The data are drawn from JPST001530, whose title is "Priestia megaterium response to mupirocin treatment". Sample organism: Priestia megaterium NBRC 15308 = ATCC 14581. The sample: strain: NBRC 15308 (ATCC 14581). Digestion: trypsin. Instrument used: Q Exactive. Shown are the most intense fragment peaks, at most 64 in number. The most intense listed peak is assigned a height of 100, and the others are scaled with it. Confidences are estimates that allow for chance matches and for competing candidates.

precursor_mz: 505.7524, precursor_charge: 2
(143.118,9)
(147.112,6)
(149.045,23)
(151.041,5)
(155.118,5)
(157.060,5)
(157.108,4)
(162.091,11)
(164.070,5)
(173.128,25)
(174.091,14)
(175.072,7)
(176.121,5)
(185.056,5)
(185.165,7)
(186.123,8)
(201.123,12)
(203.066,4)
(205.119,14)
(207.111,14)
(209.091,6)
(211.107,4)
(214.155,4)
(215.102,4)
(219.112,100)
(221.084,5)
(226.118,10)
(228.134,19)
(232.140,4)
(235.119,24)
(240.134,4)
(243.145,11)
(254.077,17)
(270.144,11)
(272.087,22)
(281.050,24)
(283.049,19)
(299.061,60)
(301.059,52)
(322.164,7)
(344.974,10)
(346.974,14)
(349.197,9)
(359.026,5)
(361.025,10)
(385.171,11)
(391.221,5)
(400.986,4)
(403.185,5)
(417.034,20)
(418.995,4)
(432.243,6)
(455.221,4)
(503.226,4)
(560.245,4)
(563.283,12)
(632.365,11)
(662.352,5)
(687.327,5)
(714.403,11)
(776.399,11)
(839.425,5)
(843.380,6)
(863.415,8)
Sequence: FSNVMDAVK - high, 90%
Modifications: none | Formula: C44H71N11O14S | Bond coverage: 5 of 8 | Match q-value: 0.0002 | Stretches of unproven order: F1-S2, D6-V8
Peak labels: 147.11: y1 | 432.24: y4 | 563.28: y5 | 662.35: y6 | 776.40: y7 | 207.11: a2